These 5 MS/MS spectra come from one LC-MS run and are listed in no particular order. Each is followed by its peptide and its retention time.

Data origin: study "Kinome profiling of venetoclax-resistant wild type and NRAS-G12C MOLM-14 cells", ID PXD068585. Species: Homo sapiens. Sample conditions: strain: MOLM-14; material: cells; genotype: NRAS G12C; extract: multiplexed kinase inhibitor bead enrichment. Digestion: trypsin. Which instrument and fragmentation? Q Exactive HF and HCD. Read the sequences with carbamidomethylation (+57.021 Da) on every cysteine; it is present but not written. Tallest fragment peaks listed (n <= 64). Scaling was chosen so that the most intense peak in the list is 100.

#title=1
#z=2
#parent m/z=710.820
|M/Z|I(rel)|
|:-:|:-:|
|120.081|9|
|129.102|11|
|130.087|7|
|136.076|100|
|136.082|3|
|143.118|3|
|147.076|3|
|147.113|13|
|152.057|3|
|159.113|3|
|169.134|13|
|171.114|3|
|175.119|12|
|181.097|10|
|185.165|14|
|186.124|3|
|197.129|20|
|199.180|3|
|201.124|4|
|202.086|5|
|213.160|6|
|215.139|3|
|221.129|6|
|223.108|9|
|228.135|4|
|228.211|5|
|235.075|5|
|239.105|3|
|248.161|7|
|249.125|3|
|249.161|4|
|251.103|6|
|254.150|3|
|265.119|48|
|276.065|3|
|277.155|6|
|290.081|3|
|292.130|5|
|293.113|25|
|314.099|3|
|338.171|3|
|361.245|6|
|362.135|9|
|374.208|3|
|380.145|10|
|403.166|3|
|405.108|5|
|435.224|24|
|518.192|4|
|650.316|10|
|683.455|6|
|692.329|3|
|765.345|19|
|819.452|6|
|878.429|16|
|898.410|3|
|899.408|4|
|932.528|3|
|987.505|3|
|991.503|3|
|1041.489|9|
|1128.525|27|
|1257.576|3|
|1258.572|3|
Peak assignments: {"147.113": "y1", "248.161": "y2", "361.245": "y3", "650.316": "y5", "765.345": "y6", "878.429": "y7", "1041.489": "y8", "1128.525": "y9", "1257.576": "y10", "293.113": "b2", "380.145": "b3", "129.102": "y1-H2O", "130.087": "y1-NH3", "362.135": "b3-H2O", "265.119": "a2", "197.129": "internal LT-H2O", "215.139": "internal LT", "223.108": "internal SY-CO", "249.161": "internal YL-CO", "251.103": "internal SY", "276.065": "internal DC", "277.155": "internal YL", "290.081": "internal CE", "403.166": "internal CEL", "405.108": "internal DCE", "518.192": "internal LDCE", "136.076": "Imm-Y", "1258.572": "y10 13C"}
Sequence: YESYLDCELTK (high, 99%)
tR = 80.5 min

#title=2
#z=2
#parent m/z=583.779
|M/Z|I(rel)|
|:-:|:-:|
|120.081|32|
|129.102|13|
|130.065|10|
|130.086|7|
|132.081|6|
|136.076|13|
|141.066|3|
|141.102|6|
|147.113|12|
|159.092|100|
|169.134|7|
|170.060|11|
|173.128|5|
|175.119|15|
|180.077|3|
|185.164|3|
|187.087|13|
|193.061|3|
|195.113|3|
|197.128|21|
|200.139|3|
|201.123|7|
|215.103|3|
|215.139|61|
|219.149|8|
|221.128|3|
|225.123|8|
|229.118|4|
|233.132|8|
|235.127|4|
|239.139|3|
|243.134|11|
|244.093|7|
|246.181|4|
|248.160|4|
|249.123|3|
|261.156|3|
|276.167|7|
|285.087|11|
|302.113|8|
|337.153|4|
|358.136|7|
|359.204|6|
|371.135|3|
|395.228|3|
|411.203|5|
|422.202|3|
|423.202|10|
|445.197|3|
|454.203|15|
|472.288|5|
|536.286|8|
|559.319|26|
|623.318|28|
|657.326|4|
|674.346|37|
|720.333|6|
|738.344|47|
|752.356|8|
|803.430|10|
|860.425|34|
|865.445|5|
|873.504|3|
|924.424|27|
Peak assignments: {"175.119": "y1", "276.167": "y2", "423.202": "y3", "536.286": "y4", "623.318": "y5", "738.344": "y6", "924.424": "y7", "243.134": "b2", "359.204": "y3-CH4SO", "472.288": "y4-CH4SO", "559.319": "y5-CH4SO", "674.346": "y6-CH4SO", "720.333": "y6-H2O", "860.425": "y7-CH4SO", "454.203": "y7-NH3++", "225.123": "b2-H2O", "411.203": "b3-H2O", "215.139": "a2", "173.128": "internal SI-CO", "201.123": "internal SI", "302.113": "internal WD", "159.092": "Imm-W"}
Sequence: ELWDSIM(+15.99)TR (high, 99%)
tR = 88.2 min

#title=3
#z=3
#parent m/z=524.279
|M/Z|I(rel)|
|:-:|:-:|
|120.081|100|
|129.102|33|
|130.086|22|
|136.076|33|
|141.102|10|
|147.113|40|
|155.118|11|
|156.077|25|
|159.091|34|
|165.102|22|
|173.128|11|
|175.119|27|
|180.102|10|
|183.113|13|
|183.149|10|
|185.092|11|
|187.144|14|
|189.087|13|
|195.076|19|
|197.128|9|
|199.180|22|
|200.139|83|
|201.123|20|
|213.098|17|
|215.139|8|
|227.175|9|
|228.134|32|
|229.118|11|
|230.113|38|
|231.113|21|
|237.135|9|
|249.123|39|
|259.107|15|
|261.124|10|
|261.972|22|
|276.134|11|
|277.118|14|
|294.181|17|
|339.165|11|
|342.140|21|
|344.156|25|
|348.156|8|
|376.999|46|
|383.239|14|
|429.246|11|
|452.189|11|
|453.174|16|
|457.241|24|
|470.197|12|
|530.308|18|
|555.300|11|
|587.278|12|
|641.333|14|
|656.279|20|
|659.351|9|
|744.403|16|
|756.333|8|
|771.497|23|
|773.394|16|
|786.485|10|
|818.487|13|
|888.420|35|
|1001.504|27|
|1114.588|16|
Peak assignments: {"147.113": "y1", "383.239": "y3", "530.308": "y4", "659.351": "y5", "773.394": "y6", "888.420": "y7", "1001.504": "y8", "1114.588": "y9", "230.113": "b2", "344.156": "b3", "457.241": "b4", "129.102": "y1-H2O", "130.086": "y1-NH3", "429.246": "a4", "120.081": "Imm-F"}
Sequence: TQNILLDNEFHVK (high, 99%)
tR = 89.5 min

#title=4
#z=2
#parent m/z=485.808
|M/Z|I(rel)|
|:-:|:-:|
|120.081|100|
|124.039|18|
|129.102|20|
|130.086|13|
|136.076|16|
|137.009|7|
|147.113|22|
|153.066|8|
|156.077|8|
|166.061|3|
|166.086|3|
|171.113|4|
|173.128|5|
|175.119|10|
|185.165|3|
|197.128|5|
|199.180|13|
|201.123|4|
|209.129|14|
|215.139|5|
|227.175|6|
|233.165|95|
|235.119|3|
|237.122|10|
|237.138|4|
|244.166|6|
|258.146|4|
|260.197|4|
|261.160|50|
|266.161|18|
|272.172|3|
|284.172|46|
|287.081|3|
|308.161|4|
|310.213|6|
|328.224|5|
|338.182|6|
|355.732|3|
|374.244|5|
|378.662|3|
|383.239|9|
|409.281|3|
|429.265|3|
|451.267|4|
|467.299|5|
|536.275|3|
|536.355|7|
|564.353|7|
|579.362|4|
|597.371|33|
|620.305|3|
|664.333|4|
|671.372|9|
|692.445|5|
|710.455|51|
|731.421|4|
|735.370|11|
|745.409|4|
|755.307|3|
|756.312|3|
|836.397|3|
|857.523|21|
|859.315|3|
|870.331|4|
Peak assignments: {"147.113": "y1", "284.172": "y2", "383.239": "y3", "597.371": "y5", "710.455": "y6", "355.732": "y6++", "857.523": "y7", "429.265": "y7++", "261.160": "b2", "374.244": "b3", "129.102": "y1-H2O", "130.086": "y1-NH3", "266.161": "y2-H2O", "579.362": "y5-H2O", "692.445": "y6-H2O", "233.165": "a2", "173.128": "internal TV-CO", "197.128": "internal LT-H2O", "199.180": "internal LL-CO", "201.123": "internal TV", "215.139": "internal LT", "227.175": "internal LL", "310.213": "internal LLT-H2O", "328.224": "internal LLT", "338.182": "internal TVH", "451.267": "internal LTVH", "120.081": "Imm-F"}
Sequence: LFLLTVHK (high, 98%)
tR = 80.9 min

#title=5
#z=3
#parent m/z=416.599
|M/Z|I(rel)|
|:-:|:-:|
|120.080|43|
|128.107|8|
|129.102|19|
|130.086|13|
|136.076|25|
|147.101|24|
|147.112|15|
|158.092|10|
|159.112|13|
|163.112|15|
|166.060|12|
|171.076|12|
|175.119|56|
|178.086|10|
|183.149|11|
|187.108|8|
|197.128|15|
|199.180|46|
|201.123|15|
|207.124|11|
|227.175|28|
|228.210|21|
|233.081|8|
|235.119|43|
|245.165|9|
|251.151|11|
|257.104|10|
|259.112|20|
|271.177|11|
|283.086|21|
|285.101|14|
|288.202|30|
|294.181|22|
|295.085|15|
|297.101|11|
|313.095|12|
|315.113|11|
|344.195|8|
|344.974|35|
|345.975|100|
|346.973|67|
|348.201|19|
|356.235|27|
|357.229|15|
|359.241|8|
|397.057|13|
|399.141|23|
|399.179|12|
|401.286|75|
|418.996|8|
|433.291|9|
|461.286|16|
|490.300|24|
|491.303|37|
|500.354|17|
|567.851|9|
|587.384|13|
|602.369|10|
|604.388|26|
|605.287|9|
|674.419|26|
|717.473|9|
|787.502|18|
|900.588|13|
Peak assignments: {"175.119": "y1", "288.202": "y2", "401.286": "y3", "500.354": "y4", "587.384": "y5", "674.419": "y6", "787.502": "y7", "900.588": "y8", "567.851": "y10++", "348.201": "b3", "461.286": "b4", "158.092": "y1-NH3", "271.177": "y2-NH3", "183.149": "a2", "433.291": "a4"}
Sequence: IPHLISSVLLR (high, 99%)
tR = 106.5 min